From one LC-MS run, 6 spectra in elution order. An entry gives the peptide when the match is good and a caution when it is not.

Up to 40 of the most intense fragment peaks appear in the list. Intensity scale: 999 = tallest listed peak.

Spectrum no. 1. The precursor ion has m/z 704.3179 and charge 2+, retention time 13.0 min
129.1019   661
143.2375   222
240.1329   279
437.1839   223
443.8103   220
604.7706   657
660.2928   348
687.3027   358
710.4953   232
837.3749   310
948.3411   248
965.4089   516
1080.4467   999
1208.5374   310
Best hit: AQKDGAETMWDR 90%
Modifications: none
Theoretical neutral mass: 1406.6249 Da
Precursor mass error: -2.6 ppm
Cleavages seen: 3 of 11
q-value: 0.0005
Peaks accounted for:
965.4089  y8
1080.4467  y9
1208.5374  y10
604.7706  y10²⁺
660.2928  y11-NH3²⁺

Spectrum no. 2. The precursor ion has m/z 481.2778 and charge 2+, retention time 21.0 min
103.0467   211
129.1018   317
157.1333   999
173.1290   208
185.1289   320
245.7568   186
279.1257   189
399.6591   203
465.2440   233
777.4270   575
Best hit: AIALQFGNK 90%
Modifications: none
Theoretical neutral mass: 960.5393 Da
Precursor mass error: +1.9 ppm
Cleavages seen: 2 of 8
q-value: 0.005
Peaks accounted for:
465.2440  y4
777.4270  y7
185.1289  b2
129.1018  y1-H2O
157.1333  a2

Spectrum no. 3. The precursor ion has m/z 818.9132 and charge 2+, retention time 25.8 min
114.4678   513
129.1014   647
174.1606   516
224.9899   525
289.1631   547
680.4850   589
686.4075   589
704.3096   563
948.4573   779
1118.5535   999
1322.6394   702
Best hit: EGKGFGIAMQTLDGGR 90%
Modifications: none
Theoretical neutral mass: 1635.8039 Da
Precursor mass error: +4.9 ppm
Cleavages seen: 4 of 15
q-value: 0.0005
Peaks accounted for:
289.1631  y3
948.4573  y9
1118.5535  y11
1322.6394  y13

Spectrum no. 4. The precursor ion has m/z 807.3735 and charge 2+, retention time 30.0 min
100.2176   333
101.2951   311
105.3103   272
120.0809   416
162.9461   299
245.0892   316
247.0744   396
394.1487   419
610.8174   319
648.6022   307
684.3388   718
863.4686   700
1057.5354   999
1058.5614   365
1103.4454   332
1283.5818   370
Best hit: MDFYGHEELVFAR 90%
Modifications: none
Theoretical neutral mass: 1612.7344 Da
Precursor mass error: -1.2 ppm
Cleavages seen: 4 of 12
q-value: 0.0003
Peaks accounted for:
863.4686  y7
1057.5354  y9
610.8174  y10²⁺
684.3388  y11²⁺
247.0744  b2
394.1487  b3
120.0809  imm F

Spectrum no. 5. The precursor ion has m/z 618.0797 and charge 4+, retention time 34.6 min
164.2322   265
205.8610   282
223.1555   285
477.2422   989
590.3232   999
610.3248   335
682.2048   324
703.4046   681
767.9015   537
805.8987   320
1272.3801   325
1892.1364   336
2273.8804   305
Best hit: HIINDQTIGMMKDGVILINTSR 60% or anything else 40%
Peaks accounted for:
477.2422  y4
590.3232  y5
703.4046  y6
767.9015  y14²⁺
223.1555  a2

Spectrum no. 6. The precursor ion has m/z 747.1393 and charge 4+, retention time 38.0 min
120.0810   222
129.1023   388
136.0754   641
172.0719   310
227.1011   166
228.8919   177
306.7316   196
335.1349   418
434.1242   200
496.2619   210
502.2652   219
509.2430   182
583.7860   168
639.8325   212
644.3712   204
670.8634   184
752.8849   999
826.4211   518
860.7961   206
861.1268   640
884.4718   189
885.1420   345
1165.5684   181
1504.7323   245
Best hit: GNYAFGIKEQLIFPEIDYDKVEQIR 90%
Modifications: none
Theoretical neutral mass: 2984.5284 Da
Precursor mass error: -0.1 ppm
Cleavages seen: 7 of 24
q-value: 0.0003
Peaks accounted for:
644.3712  y5
639.8325  y10²⁺
752.8849  y12²⁺
502.2652  y12³⁺
826.4211  y13²⁺
860.7961  y21³⁺
884.4718  y22³⁺
172.0719  b2
335.1349  b3
227.1011  internal PE
120.0810  imm F
136.0754  imm Y

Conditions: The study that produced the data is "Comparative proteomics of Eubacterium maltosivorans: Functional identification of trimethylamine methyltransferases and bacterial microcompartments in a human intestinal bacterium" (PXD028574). Organism of origin: Eubacterium maltosivorans. Eubacterium maltosivorans, a human gut bacterium, was grown on different quaternary amines (carnitine, choline, betaine) and a further condition to identify proteins such as trimethylamine methyltransferases and bacterial microcompartment proteins involved in their degradation. Each condition was done in two biological replicates and analysed by shotgun proteomics. The sample: material: cells; medium: basal medium with 2.5 g/L peptone and 2.5 g/L yeast extract; treatment: carnitine; dose: 20 mM; time: late exponential phase. Proteolysis: trypsin. For these measurements the instrument was Orbitrap Exploris 480 and fragmentation was done by HCD.